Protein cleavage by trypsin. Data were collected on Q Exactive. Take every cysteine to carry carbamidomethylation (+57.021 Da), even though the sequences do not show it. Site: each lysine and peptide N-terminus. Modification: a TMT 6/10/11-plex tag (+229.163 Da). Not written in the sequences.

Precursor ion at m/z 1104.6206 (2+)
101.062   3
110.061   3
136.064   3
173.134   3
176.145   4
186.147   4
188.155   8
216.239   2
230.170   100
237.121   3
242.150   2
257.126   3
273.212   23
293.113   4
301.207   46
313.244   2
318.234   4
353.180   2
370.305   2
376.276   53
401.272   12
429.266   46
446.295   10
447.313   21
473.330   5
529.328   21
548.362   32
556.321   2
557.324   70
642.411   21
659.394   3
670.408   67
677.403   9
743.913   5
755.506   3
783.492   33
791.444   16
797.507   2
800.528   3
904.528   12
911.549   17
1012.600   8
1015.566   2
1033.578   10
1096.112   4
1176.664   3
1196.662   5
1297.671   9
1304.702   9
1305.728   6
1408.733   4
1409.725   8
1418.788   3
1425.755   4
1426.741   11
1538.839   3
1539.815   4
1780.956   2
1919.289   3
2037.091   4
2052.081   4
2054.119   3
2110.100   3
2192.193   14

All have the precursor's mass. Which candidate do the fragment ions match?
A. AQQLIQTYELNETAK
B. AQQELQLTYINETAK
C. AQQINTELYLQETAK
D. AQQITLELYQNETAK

Which one? A, AQQLIQTYELNETAK. The number of matched b and y ions is 18 for A, 10 for B, 9 for C and 10 for D.

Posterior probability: 99%
Matched peaks: 376.276: y_1 +K, 447.313: y_2 +A, 548.362: y_3 +T, 677.403: y_4 +E, 791.444: y_5 +N, 904.528: y_6 +L, 1033.578: y_7 +E, 1297.671: y_9 +TY, 1425.755: y_10 +Q, 1538.839: y_11 +I, 301.207: b_1 +A, 429.266: b_2 +Q, 557.324: b_3 +Q, 670.408: b_4 +L, 783.492: b_5 +I, 911.549: b_6 +Q, 1012.600: b_7 +T, 1304.702: b_9 +YE, 659.394: y_4-18, 1015.566: y_7-18, 273.212: a_1, 401.272: a_2, 529.328: a_3, 642.411: a_4, 1096.112: precursor-17(2+), 242.150: QL internal, 257.126: QQ internal, 293.113: YE internal, 230.170: whole tag